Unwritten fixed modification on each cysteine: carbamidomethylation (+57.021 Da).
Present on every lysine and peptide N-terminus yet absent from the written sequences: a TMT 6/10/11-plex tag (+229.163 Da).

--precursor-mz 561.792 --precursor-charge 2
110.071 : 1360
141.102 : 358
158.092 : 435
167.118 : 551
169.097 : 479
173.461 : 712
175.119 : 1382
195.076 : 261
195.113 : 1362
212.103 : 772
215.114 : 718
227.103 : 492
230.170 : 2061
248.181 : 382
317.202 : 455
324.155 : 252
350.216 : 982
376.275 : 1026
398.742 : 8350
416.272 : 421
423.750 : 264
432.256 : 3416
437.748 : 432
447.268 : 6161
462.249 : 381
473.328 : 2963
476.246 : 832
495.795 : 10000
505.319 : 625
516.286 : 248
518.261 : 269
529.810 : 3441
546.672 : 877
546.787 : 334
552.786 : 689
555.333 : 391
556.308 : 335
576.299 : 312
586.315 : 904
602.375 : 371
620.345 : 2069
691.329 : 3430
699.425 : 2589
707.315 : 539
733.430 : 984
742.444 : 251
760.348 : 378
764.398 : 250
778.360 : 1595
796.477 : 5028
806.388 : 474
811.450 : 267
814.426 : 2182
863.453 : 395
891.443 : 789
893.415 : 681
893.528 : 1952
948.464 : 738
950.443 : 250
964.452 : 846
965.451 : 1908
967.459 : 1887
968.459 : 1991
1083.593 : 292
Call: SVCDSLGR
Estimated confidence: almost certain
Other candidates: -
Modified residues: only the fixed ones | Formula: C42[13C]4H80N13[15N]O16S | Intensity explained: 21% | Measured neutral mass: 1121.569 Da
Fragment assignments: b4+ 691.329; y4+ 432.256; tag ion 230.170; b5+ 778.360; y1+ 175.119; b6+ 891.443; b7+ 948.464; y2-NH3+ 215.114; p-H2O++ 552.786; y6+ 707.315; y7+ 806.388; b1+ 317.202; y1-NH3+ 158.092; b2+ 416.272; a6+ 863.453; b5-H2O+ 760.348; b3+ 576.299

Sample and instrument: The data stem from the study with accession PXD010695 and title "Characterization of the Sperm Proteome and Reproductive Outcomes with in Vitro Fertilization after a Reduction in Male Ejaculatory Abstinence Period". Organism of origin: Homo sapiens. Sample conditions: material: sperm from semen; clinical group: normal. Proteolysis was carried out with trypsin. Fragment spectra were generated by HCD and measured on Orbitrap Fusion.